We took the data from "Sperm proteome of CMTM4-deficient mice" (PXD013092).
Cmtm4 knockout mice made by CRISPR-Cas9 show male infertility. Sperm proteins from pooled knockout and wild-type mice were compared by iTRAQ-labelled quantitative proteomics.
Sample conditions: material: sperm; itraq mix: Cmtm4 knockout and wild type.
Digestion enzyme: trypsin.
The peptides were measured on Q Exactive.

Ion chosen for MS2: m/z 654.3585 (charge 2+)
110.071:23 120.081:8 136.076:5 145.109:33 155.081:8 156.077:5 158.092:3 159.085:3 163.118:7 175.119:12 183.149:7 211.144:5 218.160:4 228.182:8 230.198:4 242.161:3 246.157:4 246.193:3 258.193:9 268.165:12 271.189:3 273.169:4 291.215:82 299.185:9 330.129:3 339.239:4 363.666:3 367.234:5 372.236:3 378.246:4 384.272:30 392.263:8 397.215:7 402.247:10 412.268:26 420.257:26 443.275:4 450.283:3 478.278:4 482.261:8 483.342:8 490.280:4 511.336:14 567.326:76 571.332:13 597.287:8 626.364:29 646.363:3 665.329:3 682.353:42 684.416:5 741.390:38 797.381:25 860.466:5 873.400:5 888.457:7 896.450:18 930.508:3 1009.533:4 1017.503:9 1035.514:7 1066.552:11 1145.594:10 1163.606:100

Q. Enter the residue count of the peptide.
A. 9 amino acid residues.

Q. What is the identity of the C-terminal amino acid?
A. Lysine, K.

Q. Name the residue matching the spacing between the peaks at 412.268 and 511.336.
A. Gap of 99.068 observed, consistent with residue mass 99.068 for valine (V).

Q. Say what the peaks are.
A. {"291.22": "y1 +K[iTRAQ4plex]", "420.26": "y2 +E", "567.33": "y3 +F", "682.35": "y4 +D", "797.38": "y5 +D", "896.45": "y6 +V", "1009.53": "y7 +L", "1066.55": "y8 +G", "242.16": "b1 +[iTRAQ4plex]-P", "299.19": "b2 +G", "412.27": "b3 +L", "511.34": "b4 +V", "626.36": "b5 +D", "741.39": "b6 +D", "888.46": "b7 +F", "1017.50": "b8 +E", "402.25": "y2-H2O", "665.33": "y4-NH3", "271.19": "a2", "384.27": "a3", "483.34": "a4", "860.47": "a7", "330.13": "int VDD", "120.08": "immonium F", "145.11": "cleaved tag"}

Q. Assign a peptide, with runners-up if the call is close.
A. [iTRAQ4plex]-PGLVDDFEK[iTRAQ4plex]
Match confidence: 99%

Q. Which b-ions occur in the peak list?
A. b1, b2, b3, b4, b5, b6, b7 and b8.

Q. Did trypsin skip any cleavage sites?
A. No site was missed.